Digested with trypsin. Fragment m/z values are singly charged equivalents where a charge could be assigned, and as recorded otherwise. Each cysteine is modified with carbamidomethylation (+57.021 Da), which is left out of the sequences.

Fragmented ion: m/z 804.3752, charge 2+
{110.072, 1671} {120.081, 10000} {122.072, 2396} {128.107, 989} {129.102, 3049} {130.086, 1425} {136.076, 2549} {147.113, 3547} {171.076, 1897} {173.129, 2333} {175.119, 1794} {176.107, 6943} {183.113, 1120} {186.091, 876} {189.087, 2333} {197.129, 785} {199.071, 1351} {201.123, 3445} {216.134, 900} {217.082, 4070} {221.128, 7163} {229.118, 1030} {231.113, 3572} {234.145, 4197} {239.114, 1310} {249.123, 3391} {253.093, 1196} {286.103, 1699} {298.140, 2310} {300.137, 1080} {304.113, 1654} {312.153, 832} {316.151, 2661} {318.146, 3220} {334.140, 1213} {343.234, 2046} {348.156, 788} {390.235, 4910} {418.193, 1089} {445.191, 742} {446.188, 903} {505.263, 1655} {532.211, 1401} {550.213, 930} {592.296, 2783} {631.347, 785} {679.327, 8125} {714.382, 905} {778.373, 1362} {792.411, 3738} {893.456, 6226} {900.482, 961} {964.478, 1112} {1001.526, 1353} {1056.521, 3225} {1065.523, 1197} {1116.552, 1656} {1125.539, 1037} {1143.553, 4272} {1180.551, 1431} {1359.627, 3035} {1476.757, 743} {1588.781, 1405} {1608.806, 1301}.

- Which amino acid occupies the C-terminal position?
  K, that is, lysine.

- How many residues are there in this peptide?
  Length: 15 residues.

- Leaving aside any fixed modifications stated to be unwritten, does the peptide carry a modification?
  Yes. The peptide carries the following: deamidation on N11.

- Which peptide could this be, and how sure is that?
  FTSESYTISSN[+0.9840]GVSK (99%)

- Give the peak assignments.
  120.081 (F immonium); 129.102 (y1-H2O); 130.086 (y1-NH3); 136.076 (Y immonium); 147.113 (y1); 171.076 (internal-TS-H2O); 173.129 (internal-IS-CO); 183.113 (internal-IS-H2O); 189.087 (internal-TS); 199.071 (internal-SE-H2O); 201.123 (internal-IS); 216.134 (y2-H2O); 217.082 (internal-SE); 221.128 (a2); 231.113 (b2-H2O); 234.145 (y2); 249.123 (b2); 286.103 (internal-SES-H2O); 304.113 (internal-SES); 318.146 (b3-H2O); 390.235 (y4); 505.263 (y5); 592.296 (y6); 679.327 (y7); 792.411 (y8); 893.456 (y9); 1056.521 (y10); 1125.539 (y11-H2O); 1143.553 (y11); 1359.627 (y13)

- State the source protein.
  SFRICE_015976 (SFRICE_015976, A0A2H1VS33, Spodoptera frugiperda), residues 774 to 788; the same sequence is also encoded elsewhere (other genes: 1).

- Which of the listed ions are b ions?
  b2.

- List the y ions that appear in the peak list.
  y1, y2, y4, y5, y6, y7, y8, y9, y10, y11 and y13.